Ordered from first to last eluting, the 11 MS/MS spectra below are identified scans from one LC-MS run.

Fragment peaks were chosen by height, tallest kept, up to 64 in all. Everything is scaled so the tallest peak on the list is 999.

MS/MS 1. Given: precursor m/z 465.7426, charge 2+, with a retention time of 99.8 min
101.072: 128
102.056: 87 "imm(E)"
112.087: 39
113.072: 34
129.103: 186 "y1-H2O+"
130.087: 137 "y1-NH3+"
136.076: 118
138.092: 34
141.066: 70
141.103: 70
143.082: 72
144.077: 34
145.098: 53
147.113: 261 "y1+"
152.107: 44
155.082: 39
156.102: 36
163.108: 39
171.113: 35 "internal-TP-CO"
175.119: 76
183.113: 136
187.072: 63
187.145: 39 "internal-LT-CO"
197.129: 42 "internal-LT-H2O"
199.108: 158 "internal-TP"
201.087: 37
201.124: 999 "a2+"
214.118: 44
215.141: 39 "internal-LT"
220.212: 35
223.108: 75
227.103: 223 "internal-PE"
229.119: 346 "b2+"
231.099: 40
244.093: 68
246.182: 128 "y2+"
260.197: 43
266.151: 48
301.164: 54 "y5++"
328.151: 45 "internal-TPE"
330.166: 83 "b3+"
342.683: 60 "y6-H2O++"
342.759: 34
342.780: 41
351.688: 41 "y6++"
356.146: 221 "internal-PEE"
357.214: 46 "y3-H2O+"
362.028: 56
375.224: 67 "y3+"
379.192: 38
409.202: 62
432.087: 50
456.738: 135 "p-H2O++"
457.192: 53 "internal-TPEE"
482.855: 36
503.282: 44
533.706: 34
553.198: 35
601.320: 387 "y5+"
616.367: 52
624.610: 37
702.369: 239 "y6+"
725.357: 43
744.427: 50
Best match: DLTPEEVK
Assignment confidence: 99%
Modifications: none
Bond coverage: 5 of 7

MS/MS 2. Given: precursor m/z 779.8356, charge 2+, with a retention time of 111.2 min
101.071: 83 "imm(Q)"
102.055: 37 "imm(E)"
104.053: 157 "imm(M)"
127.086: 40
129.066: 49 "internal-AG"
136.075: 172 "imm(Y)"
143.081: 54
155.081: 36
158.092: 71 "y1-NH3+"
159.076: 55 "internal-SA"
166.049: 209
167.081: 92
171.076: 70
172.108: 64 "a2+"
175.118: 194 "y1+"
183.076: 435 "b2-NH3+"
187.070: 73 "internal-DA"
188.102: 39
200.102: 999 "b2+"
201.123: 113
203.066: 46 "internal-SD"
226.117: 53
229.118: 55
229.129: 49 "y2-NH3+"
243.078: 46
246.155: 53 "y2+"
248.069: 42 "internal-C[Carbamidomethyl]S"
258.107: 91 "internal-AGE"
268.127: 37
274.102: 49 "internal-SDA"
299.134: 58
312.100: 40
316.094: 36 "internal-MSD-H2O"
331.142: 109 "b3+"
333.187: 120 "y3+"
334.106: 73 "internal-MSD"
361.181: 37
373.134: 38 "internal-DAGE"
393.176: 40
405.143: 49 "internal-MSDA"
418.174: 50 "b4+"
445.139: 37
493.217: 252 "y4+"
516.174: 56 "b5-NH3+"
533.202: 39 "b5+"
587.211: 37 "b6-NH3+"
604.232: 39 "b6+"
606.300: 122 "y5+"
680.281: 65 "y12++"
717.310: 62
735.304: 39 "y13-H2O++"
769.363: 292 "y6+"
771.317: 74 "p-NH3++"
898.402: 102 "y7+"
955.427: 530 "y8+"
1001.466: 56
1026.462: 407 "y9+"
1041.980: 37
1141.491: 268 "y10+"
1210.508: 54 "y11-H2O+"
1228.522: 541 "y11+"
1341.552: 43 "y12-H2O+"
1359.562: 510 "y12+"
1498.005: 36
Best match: AQMSDAGEYIC[Carbamidomethyl]SAR
Assignment confidence: 99%
Modifications: carbamidomethylation on C11
Bond coverage: 12 of 13

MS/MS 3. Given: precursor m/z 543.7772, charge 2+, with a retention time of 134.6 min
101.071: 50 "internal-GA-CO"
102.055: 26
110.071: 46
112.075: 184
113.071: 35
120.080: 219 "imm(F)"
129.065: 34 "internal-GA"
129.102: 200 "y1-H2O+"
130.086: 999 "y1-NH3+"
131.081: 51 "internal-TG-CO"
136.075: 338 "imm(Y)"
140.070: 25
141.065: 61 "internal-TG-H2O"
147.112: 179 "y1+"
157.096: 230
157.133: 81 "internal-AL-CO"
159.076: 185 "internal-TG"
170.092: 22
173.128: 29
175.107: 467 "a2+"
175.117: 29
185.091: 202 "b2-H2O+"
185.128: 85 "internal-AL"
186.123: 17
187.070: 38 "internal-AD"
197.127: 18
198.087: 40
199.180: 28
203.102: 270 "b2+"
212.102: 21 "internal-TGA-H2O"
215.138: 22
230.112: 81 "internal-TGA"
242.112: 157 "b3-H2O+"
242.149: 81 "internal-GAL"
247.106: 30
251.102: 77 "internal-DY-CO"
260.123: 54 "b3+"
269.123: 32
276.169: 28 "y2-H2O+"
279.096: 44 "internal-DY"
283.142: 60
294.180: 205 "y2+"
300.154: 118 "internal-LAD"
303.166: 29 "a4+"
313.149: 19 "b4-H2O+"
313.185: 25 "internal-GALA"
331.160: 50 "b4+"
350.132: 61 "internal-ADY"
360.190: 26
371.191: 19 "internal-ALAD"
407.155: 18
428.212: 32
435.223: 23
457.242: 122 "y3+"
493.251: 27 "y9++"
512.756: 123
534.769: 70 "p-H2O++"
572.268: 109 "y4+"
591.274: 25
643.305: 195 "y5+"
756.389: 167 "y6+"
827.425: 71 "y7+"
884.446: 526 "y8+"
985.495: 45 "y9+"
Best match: TTGALADYFK
Assignment confidence: 99%
Modifications: none
Bond coverage: 9 of 9

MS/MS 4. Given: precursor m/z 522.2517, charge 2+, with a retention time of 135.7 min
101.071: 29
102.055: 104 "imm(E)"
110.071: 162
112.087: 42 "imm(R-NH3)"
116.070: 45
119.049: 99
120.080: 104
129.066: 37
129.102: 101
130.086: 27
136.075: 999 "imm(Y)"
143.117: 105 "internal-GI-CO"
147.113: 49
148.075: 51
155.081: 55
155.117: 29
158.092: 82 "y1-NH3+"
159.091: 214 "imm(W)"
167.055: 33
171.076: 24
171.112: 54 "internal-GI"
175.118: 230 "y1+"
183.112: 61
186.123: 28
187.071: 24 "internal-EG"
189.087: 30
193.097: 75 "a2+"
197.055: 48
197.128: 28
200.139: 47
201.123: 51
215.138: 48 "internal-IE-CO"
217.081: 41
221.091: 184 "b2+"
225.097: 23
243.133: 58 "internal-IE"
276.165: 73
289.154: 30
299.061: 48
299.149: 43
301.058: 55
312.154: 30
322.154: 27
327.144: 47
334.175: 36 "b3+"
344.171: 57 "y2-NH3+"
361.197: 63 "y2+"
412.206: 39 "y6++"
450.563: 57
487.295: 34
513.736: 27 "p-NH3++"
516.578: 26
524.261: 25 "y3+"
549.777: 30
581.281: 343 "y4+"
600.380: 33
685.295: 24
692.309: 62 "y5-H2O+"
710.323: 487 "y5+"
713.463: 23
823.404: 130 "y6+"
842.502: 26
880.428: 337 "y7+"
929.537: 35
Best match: YGIEGYWR
Assignment confidence: 99%
Modifications: none
Bond coverage: 7 of 7

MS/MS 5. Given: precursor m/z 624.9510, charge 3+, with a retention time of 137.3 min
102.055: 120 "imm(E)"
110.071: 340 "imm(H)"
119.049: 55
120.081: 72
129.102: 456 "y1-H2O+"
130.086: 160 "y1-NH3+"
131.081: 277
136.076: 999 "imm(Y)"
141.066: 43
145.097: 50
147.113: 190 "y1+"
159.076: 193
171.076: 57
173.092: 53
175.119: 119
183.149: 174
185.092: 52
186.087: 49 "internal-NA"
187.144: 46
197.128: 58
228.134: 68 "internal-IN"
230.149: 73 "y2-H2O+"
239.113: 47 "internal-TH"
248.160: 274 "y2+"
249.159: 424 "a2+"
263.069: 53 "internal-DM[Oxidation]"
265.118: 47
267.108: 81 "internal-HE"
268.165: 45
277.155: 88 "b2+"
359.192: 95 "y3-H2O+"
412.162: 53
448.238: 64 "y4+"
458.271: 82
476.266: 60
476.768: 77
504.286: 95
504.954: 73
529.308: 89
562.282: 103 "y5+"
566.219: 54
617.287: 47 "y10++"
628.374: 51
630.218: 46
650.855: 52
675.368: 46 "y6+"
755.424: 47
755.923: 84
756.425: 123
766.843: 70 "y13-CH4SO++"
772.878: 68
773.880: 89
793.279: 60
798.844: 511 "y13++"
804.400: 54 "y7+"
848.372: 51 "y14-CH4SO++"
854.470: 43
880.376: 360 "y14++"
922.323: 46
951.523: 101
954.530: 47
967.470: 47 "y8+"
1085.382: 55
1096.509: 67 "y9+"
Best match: LYDM[Oxidation]THEYEINAETK
Assignment confidence: 99%
Modifications: oxidation on M4
Bond coverage: 11 of 14

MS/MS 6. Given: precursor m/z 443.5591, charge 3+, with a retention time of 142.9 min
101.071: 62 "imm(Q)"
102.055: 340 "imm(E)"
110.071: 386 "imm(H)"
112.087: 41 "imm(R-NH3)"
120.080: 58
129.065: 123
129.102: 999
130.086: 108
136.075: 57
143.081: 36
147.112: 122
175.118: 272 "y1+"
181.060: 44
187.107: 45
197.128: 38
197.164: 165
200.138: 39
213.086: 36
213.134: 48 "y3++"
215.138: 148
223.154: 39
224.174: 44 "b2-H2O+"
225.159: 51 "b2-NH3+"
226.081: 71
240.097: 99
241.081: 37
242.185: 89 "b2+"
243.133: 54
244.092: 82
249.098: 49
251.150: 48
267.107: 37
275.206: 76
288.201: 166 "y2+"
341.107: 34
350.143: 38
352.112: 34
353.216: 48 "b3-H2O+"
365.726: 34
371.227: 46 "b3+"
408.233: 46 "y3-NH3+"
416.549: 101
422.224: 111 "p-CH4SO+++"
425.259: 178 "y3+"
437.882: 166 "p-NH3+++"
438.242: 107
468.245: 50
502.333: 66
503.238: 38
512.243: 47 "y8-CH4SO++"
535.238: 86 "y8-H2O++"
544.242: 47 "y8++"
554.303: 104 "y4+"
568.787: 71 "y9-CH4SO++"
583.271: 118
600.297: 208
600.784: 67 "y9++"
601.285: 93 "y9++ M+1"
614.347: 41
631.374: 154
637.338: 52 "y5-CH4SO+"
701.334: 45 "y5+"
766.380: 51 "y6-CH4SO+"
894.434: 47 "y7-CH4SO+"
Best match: KLEQEM[Oxidation]EHIR
Assignment confidence: 99%
Modifications: oxidation on M6
Bond coverage: 8 of 9

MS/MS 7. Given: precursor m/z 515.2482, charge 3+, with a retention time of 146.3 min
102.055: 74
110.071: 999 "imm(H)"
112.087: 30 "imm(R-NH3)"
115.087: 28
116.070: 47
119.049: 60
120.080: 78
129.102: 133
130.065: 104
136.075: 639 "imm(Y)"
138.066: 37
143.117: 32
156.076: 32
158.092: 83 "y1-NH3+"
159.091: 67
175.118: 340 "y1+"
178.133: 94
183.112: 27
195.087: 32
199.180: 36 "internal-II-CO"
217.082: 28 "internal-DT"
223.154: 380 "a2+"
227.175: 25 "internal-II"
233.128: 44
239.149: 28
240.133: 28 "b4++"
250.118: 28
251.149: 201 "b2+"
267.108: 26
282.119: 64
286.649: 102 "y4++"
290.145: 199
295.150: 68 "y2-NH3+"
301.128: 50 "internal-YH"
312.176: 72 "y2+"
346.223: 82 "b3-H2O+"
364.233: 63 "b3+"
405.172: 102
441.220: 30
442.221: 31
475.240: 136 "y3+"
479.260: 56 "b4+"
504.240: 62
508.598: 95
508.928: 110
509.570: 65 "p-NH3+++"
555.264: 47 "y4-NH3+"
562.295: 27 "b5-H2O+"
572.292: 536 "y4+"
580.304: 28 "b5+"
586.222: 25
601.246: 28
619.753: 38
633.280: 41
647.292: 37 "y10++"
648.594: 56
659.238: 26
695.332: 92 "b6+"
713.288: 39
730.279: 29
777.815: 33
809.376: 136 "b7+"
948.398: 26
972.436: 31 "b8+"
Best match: HIIDTDNYPYHR
Assignment confidence: 99%
Modifications: none
Bond coverage: 10 of 11

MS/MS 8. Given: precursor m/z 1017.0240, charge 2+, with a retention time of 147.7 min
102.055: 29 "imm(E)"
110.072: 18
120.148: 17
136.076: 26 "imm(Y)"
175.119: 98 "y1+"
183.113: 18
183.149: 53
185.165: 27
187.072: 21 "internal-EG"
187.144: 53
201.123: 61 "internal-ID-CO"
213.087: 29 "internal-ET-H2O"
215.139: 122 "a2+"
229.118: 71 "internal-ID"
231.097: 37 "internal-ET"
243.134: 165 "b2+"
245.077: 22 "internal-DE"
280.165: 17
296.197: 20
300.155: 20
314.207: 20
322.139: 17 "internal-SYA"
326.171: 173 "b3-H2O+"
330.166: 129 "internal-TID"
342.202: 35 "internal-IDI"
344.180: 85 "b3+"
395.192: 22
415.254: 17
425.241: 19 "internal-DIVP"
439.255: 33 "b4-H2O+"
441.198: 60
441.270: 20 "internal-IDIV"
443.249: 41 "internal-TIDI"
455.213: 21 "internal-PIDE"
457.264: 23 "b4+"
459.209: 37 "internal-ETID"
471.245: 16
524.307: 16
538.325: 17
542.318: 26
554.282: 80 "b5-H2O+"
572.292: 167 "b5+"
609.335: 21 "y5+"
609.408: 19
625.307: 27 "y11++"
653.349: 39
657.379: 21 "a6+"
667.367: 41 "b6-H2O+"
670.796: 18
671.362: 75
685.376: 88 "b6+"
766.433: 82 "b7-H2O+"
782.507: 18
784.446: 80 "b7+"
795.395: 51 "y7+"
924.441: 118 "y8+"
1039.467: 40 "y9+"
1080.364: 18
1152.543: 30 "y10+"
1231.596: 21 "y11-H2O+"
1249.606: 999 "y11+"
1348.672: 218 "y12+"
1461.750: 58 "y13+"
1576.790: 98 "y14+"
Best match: IETIDIVPIDEGESYALR
Assignment confidence: 99%
Modifications: none
Bond coverage: 12 of 17

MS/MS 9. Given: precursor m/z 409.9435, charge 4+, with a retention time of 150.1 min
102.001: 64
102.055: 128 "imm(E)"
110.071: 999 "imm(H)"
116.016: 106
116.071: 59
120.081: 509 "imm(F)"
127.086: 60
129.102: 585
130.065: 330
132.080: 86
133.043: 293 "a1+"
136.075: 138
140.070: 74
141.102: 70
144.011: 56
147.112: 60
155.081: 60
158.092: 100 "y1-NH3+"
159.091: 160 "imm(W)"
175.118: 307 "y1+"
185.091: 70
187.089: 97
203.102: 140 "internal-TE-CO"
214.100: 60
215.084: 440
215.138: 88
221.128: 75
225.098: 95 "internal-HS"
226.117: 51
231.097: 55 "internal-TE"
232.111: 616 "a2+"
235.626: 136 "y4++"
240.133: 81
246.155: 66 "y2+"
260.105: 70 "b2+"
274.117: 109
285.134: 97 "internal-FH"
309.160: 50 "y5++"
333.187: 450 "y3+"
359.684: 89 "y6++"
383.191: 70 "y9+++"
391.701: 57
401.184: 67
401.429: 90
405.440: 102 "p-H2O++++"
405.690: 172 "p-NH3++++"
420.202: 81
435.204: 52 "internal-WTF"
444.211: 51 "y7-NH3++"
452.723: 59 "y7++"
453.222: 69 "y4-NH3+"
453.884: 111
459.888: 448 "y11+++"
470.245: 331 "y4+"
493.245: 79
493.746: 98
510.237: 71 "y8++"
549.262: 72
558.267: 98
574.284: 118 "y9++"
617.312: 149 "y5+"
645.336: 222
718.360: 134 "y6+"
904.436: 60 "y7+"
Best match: C[Carbamidomethyl]VTEKDWTFHSAR
Assignment confidence: 99%
Modifications: carbamidomethylation on C1
Bond coverage: 10 of 12

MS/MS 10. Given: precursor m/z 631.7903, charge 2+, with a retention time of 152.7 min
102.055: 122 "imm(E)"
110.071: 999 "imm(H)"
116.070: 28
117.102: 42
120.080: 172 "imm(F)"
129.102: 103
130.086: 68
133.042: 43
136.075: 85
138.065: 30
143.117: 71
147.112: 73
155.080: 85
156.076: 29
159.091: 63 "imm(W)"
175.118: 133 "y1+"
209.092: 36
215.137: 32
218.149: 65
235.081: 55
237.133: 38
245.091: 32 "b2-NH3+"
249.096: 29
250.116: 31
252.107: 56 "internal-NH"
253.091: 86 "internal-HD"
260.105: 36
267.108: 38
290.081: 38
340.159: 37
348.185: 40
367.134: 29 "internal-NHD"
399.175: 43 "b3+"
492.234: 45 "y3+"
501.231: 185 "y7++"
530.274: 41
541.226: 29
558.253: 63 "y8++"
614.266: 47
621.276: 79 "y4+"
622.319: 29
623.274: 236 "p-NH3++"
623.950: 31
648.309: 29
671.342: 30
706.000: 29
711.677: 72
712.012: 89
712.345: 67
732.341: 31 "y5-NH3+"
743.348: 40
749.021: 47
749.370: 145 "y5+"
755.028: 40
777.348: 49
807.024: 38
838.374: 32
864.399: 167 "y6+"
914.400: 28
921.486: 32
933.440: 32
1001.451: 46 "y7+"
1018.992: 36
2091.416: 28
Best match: FNHDKEMWR
Assignment confidence: 99%
Modifications: none
Bond coverage: 7 of 8

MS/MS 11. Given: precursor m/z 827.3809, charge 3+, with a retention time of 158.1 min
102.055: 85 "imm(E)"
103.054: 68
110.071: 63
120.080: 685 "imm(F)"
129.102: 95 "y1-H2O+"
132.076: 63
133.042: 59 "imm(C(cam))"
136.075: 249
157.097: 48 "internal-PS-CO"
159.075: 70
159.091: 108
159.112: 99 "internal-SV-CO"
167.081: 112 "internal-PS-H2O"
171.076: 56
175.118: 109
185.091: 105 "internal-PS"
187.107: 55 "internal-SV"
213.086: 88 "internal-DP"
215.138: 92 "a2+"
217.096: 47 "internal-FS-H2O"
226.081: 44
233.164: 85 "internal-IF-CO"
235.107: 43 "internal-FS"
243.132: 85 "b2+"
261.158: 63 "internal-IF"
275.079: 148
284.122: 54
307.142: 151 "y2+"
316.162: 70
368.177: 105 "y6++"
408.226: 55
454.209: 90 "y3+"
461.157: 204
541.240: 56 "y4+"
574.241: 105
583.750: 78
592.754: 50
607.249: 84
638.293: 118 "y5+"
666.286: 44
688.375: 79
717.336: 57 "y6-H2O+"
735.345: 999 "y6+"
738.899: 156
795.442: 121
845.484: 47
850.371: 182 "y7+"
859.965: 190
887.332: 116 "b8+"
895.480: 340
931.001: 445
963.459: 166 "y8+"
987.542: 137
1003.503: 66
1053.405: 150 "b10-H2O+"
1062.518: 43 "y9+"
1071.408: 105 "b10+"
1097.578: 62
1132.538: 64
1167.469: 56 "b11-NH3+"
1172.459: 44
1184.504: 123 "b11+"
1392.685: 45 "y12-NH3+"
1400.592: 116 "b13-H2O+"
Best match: LENQGDDDPSIFSVLDPPSFC[Carbamidomethyl]K
Assignment confidence: 99%
Modifications: carbamidomethylation on C21
Bond coverage: 12 of 21

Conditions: The sample was prepared from Brugia malayi. Sample conditions: material: whole worms; time: adult male; treatment: PNGase F deglycosylation in 18O water; extract: total tryptic peptides (no enrichment). The peptides come from proteins digested with trypsin. Instrument for these spectra: Q Exactive.